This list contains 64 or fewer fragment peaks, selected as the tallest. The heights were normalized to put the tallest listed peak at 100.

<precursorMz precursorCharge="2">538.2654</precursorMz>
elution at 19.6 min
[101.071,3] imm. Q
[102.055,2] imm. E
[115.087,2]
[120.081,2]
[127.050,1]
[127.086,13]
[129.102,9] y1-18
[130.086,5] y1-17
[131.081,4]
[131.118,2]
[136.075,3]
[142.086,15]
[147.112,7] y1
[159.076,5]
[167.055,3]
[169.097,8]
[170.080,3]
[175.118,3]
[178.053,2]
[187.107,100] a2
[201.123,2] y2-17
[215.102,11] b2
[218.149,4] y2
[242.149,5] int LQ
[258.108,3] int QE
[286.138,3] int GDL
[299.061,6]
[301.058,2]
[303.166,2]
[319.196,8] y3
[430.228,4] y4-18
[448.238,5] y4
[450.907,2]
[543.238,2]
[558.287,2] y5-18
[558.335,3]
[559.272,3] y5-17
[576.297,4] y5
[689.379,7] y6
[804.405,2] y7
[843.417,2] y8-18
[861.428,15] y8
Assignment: DVGDLQETAK, probability 0.99
Mods: none
Theoretical neutral mass: 1074.5193 Da
Matched intensity: 72%
Source protein: Fibulin-1 (FBLN1, A0A3Q2GXX5)
Position in protein: 156-165
Protein's organism: Equus caballus
Observed mass: 1074.516 Da
Peptide ends: one end was not made by the enzyme
Order not shown by the fragments: D1-V2

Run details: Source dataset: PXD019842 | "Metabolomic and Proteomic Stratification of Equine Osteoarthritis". Derived from Equus caballus. Protease for the digest: trypsin. The data come from Q Exactive.